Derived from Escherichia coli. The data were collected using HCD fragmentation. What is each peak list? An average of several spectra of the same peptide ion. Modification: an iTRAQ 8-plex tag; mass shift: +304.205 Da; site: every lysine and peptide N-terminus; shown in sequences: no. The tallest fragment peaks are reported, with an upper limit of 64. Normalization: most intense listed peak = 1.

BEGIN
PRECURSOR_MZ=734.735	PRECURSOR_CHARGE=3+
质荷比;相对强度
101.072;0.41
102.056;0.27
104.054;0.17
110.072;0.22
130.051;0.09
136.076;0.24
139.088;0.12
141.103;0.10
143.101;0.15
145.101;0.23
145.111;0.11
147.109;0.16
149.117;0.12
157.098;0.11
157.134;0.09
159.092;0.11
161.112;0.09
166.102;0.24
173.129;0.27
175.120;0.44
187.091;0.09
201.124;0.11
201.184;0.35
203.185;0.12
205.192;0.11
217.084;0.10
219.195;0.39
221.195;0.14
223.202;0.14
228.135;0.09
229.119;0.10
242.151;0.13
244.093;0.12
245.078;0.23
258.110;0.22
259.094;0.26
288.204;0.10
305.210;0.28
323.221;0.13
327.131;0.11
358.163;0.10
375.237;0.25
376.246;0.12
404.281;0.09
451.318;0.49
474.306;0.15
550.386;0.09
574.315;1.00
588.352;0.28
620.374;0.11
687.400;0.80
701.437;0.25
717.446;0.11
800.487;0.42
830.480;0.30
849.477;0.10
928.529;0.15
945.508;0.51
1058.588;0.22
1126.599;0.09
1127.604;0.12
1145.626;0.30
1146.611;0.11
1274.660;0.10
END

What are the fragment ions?
175.120 y1 +R, 288.204 y2 +L, 375.237 y3 +S, 474.306 y4 +V, 588.352 y5 +N, 701.437 y6 +L, 830.480 y7 +E, 945.508 y8 +D, 1058.588 y9 +L, 1145.626 y10 +S, 1274.660 y11 +E, 574.315 b3 +PGD, 687.400 b4 +I, 800.487 b5 +I, 1126.599 b8-H2O, 1127.604 b8-NH3, 173.129 internal-SL-CO, 201.124 internal-SL, 217.084 internal-ES, 228.135 internal-LN, 229.119 internal-DI, 242.151 internal-IQ, 245.078 internal-DE, 258.110 internal-QE, 358.163 internal-LDE, 101.072 imm(Q), 102.056 imm(E), 305.210 tag ion, 376.246 y3 isotope, 1146.611 y10 isotope

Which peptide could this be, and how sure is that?
PGDIIQESLDELNVSLR
Assignment confidence: very strong

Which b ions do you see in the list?
b3, b4 and b5.

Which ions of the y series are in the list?
y1, y2, y3, y4, y5, y6, y7, y8, y9, y10 and y11.

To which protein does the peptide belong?
Uncharacterized HTH-type transcriptional regulator YddM (yddM, P67699), residues 9 to 25.

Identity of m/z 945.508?
m/z 945.508: y8, the last 8 residues (DELNVSLR), charge 1+.